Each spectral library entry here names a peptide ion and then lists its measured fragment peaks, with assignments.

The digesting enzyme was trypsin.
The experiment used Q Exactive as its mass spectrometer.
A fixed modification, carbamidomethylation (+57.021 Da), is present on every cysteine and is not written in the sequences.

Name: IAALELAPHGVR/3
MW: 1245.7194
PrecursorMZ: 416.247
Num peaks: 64
157.133 71 a2
166.060 4
175.118 19 y1
183.112 2
183.148 4
185.127 63 b2
185.163 2
197.127 6
199.180 8
200.138 2
201.104 7
201.122 4
207.123 4 internal PH-CO
211.143 7
215.138 29 internal LE-CO
219.148 10
223.106 7
234.636 9 y4++
235.117 9 internal PH
243.133 32 internal LE
256.164 21 b3
274.123 2
274.157 4
274.183 3 y2
283.162 17 y5++
296.160 4 internal ALE-H2O
314.170 21 internal ALE
318.681 5 y6++
331.207 16 y3
340.188 2
356.217 9 internal LEL
373.253 2
375.222 4 y7++
385.205 12 internal AALE
391.204 2 internal PHGV
419.236 5 internal LAPH
420.208 2
427.252 4 internal ALEL
430.738 6 y8-H2O++
435.270 2
451.241 2 y4-NH3
453.269 2
461.222 2
468.267 11 y4
469.264 2
470.294 2 a5
498.288 4 b5
499.294 5
530.273 2
548.292 10 y5-NH3
565.318 100 y5
602.344 2
605.306 2
618.338 2
636.354 49 y6
646.364 2
693.397 5
749.436 42 y7
771.395 4
785.441 2
860.468 5 y8-H2O
861.459 4 y8-NH3
878.478 34 y8
991.559 2 y9
Est. probability: 0.99